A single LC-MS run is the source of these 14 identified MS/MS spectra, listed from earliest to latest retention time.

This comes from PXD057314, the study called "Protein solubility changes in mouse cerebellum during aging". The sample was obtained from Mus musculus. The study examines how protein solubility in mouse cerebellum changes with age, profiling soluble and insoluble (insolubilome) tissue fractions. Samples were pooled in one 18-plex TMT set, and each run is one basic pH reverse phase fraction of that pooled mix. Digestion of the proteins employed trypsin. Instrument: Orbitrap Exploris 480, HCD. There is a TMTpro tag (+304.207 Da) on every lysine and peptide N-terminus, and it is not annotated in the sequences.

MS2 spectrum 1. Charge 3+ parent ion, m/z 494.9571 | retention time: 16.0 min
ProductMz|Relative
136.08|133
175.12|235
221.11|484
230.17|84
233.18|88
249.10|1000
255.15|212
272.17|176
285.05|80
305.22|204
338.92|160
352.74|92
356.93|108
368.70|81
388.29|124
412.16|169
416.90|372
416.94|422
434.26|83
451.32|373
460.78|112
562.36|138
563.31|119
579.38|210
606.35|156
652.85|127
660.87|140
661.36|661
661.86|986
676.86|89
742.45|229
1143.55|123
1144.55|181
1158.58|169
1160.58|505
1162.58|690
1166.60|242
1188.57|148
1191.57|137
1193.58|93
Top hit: EESEKPR (90%)
Matched intensity: 14%
Bond coverage: 5 of 6
Source protein: Chromobox protein homolog 1 (Cbx1, P83917)
Residues: 105-111
Taxon: Mus musculus
Measured neutral mass: 1481.849 Da
Matched peaks: y1 = 175.12, y2 = 272.17, y3^2+ = 352.74, y5^2+ = 460.78, b1 = 434.26, b2 = 563.31, b5^2+ = 606.35, y2-NH3 = 255.15, cleaved tag = 305.22

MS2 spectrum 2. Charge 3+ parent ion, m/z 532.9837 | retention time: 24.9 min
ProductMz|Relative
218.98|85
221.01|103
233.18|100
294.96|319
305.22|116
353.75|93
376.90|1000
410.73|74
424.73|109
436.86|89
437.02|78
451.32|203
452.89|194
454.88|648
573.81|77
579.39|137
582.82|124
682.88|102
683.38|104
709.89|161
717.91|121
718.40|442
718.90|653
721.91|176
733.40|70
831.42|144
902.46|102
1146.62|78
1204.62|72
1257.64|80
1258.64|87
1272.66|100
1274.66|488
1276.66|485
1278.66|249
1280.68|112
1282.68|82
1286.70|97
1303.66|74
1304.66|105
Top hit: EREEAVQK (90%)
Matched intensity: 13%
Bond coverage: 3 of 7
Measured neutral mass: 1595.929 Da
Matched peaks: y1 = 451.32, y2 = 579.39, b4^2+ = 424.73, b7 = 1146.62, b7^2+ = 573.81, b4-NH3 = 831.42, b5-NH3 = 902.46, cleaved tag = 305.22

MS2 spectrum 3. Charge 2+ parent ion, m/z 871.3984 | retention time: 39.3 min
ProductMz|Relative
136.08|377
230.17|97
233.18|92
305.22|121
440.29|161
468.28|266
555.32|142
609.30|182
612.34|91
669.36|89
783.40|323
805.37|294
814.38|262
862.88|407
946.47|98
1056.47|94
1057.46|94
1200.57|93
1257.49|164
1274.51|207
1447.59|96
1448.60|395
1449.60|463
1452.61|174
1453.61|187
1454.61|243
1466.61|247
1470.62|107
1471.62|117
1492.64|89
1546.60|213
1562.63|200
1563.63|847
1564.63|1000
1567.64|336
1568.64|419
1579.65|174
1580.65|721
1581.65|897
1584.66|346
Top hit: YSGGNYRDNYDN (99%)
Matched intensity: 28%
Bond coverage: 8 of 11
Source protein: RNA-binding protein 3 (Rbm3, O89086)
Residues: 142-153
Taxon: Mus musculus
Measured neutral mass: 1740.782 Da
Matched peaks: y11 = 1274.51, b1 = 468.28, b2 = 555.32, b3 = 612.34, b4 = 669.36, b5 = 783.40, b6 = 946.47, b8^2+ = 609.30, b11^2+ = 805.37, y11-NH3 = 1257.49, b8-NH3 = 1200.57, a1 = 440.29, parent-NH3^2+ = 862.88, immonium Y = 136.08, cleaved tag = 305.22

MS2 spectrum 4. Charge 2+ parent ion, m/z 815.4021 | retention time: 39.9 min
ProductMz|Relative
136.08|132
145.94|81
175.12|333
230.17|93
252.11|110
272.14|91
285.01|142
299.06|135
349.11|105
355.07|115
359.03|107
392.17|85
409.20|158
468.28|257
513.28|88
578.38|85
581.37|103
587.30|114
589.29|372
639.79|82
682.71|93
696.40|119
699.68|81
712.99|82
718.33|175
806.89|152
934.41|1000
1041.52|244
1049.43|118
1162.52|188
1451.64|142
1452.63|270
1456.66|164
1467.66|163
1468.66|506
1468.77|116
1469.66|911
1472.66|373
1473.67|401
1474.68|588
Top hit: YLDSEEYHNR (99%)
Matched intensity: 40%
Bond coverage: 6 of 9
Source protein: Small ribosomal subunit protein mS40 (Mrps18b, Q99N84)
Residues: 56-65
Taxon: Mus musculus
Measured neutral mass: 1628.790 Da
Matched peaks: y1 = 175.12, y4 = 589.29, y5 = 718.33, y7 = 934.41, y8 = 1049.43, y9 = 1162.52, b1 = 468.28, b2 = 581.37, b3 = 696.40, b6 = 1041.52, y2-NH3 = 272.14, y3-NH3 = 409.20, parent-NH3^2+ = 806.89, immonium Y = 136.08

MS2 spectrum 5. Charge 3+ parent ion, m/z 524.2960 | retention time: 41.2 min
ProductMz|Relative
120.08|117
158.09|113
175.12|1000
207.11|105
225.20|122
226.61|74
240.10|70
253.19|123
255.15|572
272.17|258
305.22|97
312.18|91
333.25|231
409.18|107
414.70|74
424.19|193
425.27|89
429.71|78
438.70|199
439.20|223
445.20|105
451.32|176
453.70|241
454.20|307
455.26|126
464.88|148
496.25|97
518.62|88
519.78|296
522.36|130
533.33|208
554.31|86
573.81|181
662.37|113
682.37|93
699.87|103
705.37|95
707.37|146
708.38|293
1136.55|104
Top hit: IDEARQELHR (99%)
Matched intensity: 38%
Bond coverage: 7 of 9
Source protein: ADP-ribosylation factor 6 (Arf6, P62331)
Residues: 96-105
Taxon: Mus musculus
Measured neutral mass: 1569.866 Da
Matched peaks: y1 = 175.12, y2 = 312.18, y3 = 425.27, y4 = 554.31, y5 = 682.37, y7^2+ = 455.26, y8^2+ = 519.78, b2 = 533.33, b3 = 662.37, b7^2+ = 573.81, y1-NH3 = 158.09, y9-NH3 = 1136.55, parent-NH3^3+ = 518.62, cleaved tag = 305.22

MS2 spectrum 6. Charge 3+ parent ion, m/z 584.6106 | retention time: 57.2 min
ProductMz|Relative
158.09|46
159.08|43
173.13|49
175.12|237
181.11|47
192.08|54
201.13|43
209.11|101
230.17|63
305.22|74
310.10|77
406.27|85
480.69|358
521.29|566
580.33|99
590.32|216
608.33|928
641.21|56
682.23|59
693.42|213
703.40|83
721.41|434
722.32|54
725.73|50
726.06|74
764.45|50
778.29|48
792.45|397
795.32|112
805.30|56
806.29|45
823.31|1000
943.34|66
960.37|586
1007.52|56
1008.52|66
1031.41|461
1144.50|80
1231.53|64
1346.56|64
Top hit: TDSM[+15.9949]SSTASSTSNR (90%)
Matched intensity: 34%
Bond coverage: 4 of 13
Source protein: Phosphoinositide 3-kinase adapter protein 1 (Pik3ap1, Q9EQ32)
Residues: 716-729
Taxon: Mus musculus
Measured neutral mass: 1750.810 Da
Matched peaks: y1 = 175.12, y11 = 1144.50, y12 = 1231.53, y13 = 1346.56, b1 = 406.27, b2 = 521.29, b3 = 608.33, y1-NH3 = 158.09, b3-H2O = 590.32, a3 = 580.33, cleaved tag = 305.22

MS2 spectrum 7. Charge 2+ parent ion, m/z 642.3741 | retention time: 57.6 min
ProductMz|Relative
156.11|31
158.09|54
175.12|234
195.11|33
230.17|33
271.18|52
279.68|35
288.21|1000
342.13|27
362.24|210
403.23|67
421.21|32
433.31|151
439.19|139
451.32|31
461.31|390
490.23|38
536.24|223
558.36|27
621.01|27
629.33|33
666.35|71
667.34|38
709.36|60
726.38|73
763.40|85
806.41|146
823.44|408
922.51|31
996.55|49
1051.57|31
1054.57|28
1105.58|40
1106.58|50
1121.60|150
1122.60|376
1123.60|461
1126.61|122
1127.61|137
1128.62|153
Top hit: GVPPPEDLR (99%)
Matched intensity: 64%
Bond coverage: 7 of 8
Source protein: Pleckstrin homology domain-containing family A member 6 (Plekha6, Q7TQG1)
Residues: 327-335
Taxon: Mus musculus
Measured neutral mass: 1282.734 Da
Matched peaks: y1 = 175.12, y2 = 288.21, y3 = 403.23, y5 = 629.33, y6 = 726.38, y7 = 823.44, y8 = 922.51, b1 = 362.24, b2 = 461.31, b3 = 558.36, b7 = 996.55, y1-NH3 = 158.09, y2-NH3 = 271.18, y6-NH3 = 709.36, y7-NH3 = 806.41, a2 = 433.31, int(PP) = 195.11, int(PED) = 342.13, int(PPPE) = 421.21, int(PPED) = 439.19, int(PPPED) = 536.24

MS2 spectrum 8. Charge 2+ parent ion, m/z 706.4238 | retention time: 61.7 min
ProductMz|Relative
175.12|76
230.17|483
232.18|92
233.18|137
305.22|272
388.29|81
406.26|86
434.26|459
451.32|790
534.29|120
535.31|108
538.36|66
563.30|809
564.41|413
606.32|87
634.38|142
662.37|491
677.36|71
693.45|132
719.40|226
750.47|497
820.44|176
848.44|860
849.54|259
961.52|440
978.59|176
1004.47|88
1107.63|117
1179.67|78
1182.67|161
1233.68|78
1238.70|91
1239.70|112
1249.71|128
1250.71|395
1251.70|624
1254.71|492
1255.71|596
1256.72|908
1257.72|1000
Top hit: EEVGEIK (99%)
Matched intensity: 51%
Bond coverage: 6 of 6
Source protein: Potassium channel subfamily K member 10 (Kcnk10, Q8BUW1)
Residues: 328-334
Taxon: Mus musculus
Measured neutral mass: 1410.833 Da
Matched peaks: y1 = 451.32, y2 = 564.41, y3 = 693.45, y4 = 750.47, y5 = 849.54, y6 = 978.59, b1 = 434.26, b2 = 563.30, b3 = 662.37, b4 = 719.40, b5 = 848.44, b6 = 961.52, a1 = 406.26, a2 = 535.31, a3 = 634.38, a5 = 820.44, cleaved tag = 305.22

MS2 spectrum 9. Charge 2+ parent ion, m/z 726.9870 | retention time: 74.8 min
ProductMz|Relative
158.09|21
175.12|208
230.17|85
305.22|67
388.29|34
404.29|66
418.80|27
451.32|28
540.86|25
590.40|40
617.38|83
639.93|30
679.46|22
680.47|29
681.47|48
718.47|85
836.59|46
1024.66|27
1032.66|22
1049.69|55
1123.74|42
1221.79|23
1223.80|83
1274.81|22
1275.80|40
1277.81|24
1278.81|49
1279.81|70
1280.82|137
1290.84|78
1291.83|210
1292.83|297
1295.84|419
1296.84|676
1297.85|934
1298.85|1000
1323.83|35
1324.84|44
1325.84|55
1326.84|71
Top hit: VKPFVVR (90%)
Matched intensity: 14%
Bond coverage: 5 of 6
Source protein: Hypoxia up-regulated protein 1 (Hyou1, Q9JKR6)
Residues: 432-438
Taxon: Mus musculus
Measured neutral mass: 1451.959 Da
Matched peaks: y1 = 175.12, y5 = 617.38, y6 = 1049.69, b1 = 404.29, b2 = 836.59, b4^2+ = 540.86, b5^2+ = 590.40, b6^2+ = 639.93, y1-NH3 = 158.09, y6-NH3 = 1032.66, parent-NH3^2+ = 718.47, cleaved tag = 305.22

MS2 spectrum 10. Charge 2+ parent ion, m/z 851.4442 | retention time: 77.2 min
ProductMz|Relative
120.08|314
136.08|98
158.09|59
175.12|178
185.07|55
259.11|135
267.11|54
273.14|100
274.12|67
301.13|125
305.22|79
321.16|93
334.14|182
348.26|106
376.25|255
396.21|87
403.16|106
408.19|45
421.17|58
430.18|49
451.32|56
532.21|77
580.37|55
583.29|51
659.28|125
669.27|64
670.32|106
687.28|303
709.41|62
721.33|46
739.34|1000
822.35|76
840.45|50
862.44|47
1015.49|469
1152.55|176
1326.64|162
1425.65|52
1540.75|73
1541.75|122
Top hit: APMEEMEEK (90%)
Matched intensity: 16%
Bond coverage: 5 of 8
Source protein: Protein phosphatase 1 regulatory inhibitor subunit 16B (Ppp1r16b, Q8VHQ3)
Residues: 552-560
Taxon: Mus musculus
Measured neutral mass: 1700.874 Da
Matched peaks: y1 = 451.32, y2 = 580.37, y3 = 709.41, y4 = 840.45, y8 = 1326.64, b1 = 376.25, b5 = 862.44, a1 = 348.26, cleaved tag = 305.22

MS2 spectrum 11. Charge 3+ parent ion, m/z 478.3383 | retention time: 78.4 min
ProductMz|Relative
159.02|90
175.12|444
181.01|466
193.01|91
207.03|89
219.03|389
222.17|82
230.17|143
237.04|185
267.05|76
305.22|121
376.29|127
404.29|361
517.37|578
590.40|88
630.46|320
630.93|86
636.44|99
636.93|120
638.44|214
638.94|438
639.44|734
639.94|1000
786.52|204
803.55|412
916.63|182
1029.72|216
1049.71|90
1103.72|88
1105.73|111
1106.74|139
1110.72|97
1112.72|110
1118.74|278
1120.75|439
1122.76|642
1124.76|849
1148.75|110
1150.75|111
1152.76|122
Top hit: VIIPVKR (99%)
Matched intensity: 29%
Bond coverage: 4 of 6
Source protein: Receptor-type tyrosine-protein phosphatase alpha (Ptpra, P18052)
Residues: 602-608
Taxon: Mus musculus
Measured neutral mass: 1431.993 Da
Matched peaks: y1 = 175.12, y4 = 803.55, y5 = 916.63, y6 = 1029.72, b1 = 404.29, b2 = 517.37, b3 = 630.46, y2-NH3 = 590.40, y4-NH3 = 786.52, a1 = 376.29, cleaved tag = 305.22

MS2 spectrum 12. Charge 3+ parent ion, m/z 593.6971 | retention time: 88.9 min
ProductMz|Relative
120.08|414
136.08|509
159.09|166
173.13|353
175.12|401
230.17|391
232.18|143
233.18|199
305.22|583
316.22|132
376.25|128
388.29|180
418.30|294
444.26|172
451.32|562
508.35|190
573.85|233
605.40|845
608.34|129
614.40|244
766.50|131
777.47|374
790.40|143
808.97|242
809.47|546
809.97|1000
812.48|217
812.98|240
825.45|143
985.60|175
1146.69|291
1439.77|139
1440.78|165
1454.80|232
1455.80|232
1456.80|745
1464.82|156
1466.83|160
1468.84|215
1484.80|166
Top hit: LGRYPPWPGK (99%)
Matched intensity: 34%
Bond coverage: 6 of 9
Source protein: Cytokine-like nuclear factor N-PAC (Glyr1, Q922P9)
Residues: 16-25
Taxon: Mus musculus
Measured neutral mass: 1778.069 Da
Matched peaks: y1 = 451.32, y2 = 508.35, y3 = 605.40, y6 = 985.60, b1 = 418.30, b3^2+ = 316.22, b3-NH3 = 614.40, b4-NH3 = 777.47, immonium Y = 136.08, immonium W = 159.09, cleaved tag = 305.22

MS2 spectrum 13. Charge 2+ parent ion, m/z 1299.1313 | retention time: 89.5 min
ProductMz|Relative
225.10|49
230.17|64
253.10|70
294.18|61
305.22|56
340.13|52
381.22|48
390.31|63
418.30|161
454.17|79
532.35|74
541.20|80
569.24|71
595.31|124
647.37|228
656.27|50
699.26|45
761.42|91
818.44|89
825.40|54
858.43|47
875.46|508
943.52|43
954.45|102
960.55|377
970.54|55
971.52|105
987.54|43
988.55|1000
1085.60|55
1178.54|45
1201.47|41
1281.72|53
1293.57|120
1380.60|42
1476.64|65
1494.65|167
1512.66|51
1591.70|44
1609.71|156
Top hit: LNDNGGLPPVSVDTEESHDSNP (99%)
Matched intensity: 84%
Bond coverage: 11 of 21
Source protein: Neuronal-specific septin-3 (Septin3, Q9Z1S5)
Residues: 329-350
Taxon: Mus musculus
Measured neutral mass: 2596.248 Da
Matched peaks: y5 = 569.24, y6 = 656.27, y14 = 1512.66, y15 = 1609.71, b1 = 418.30, b2 = 532.35, b3 = 647.37, b4 = 761.42, b5 = 818.44, b6 = 875.46, b7 = 988.55, b8 = 1085.60, b10 = 1281.72, y14-H2O = 1494.65, y15-H2O = 1591.70, b6-NH3 = 858.43, b7-H2O = 970.54, b7-NH3 = 971.52, a1 = 390.31, a7 = 960.55, int(SH) = 225.10, int(HD) = 253.10, int(PPV) = 294.18, int(SHD) = 340.13, int(PPVS) = 381.22, int(HDSN) = 454.17, int(PPVSVD) = 595.31, cleaved tag = 305.22

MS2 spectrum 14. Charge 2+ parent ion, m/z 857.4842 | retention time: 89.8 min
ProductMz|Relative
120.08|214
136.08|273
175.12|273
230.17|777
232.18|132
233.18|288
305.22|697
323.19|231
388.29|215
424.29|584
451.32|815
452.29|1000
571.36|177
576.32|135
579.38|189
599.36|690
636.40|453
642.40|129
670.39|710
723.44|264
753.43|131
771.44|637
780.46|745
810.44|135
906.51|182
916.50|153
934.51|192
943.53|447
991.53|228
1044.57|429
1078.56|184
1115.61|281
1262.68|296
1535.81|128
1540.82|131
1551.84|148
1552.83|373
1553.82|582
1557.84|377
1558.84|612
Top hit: FFATYGSGQK (99%)
Matched intensity: 69%
Bond coverage: 9 of 9
Source protein: Small ribosomal subunit protein mS23 (Mrps23, Q8VE22)
Residues: 74-83
Taxon: Mus musculus
Measured neutral mass: 1712.954 Da
Matched peaks: y1 = 451.32, y2 = 579.38, y3 = 636.40, y4 = 723.44, y5 = 780.46, y6 = 943.53, y7 = 1044.57, y8 = 1115.61, y9 = 1262.68, b1 = 452.29, b2 = 599.36, b3 = 670.39, b4 = 771.44, b5 = 934.51, b6 = 991.53, b7 = 1078.56, b4-H2O = 753.43, b5-H2O = 916.50, a1 = 424.29, a2 = 571.36, a3 = 642.40, a5 = 906.51, immonium F = 120.08, immonium Y = 136.08, cleaved tag = 305.22